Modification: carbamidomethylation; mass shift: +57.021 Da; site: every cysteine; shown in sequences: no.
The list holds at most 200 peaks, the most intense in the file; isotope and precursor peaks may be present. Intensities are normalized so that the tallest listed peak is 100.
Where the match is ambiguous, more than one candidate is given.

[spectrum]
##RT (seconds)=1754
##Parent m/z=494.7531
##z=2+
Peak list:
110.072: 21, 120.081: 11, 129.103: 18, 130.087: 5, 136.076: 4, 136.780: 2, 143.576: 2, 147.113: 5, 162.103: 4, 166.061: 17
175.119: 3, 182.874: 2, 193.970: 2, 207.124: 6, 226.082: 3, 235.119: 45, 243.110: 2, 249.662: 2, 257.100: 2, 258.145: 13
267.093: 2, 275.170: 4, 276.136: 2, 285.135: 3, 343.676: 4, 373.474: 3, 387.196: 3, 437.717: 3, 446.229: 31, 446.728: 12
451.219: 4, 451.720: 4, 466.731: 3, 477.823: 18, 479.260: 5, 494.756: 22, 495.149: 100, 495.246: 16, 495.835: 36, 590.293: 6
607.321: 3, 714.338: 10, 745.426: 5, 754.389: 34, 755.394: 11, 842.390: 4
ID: PHFQGFQK
Reliability: secure
Mods: none
Molecular formula: C47H65N13O11
Calculated monoisotopic mass: 987.4926 Da
Matched intensity: 53%
Bond coverage: 6 of 7
Taxon: Homo sapiens
Neutral mass: 987.492 Da
Matched peaks:
y1 147.113
y2 275.170
y4 479.260
y5 607.321
y6 754.389
y7^2 446.229
b2 235.119
b6 714.338
b7 842.390
y1-H2O 129.103
y1-NH3 130.087
y2-NH3 258.145
y5-NH3 590.293
y7-NH3^2 437.717
a2 207.124
precursor^2 494.756
internal FQ 276.136
internal HF 285.135
Imm-H 110.072
Imm-F 120.081
y7^2 iso1 446.728
y6 iso1 755.394

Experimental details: Species sampled: Homo sapiens. Fragmentation | HCD.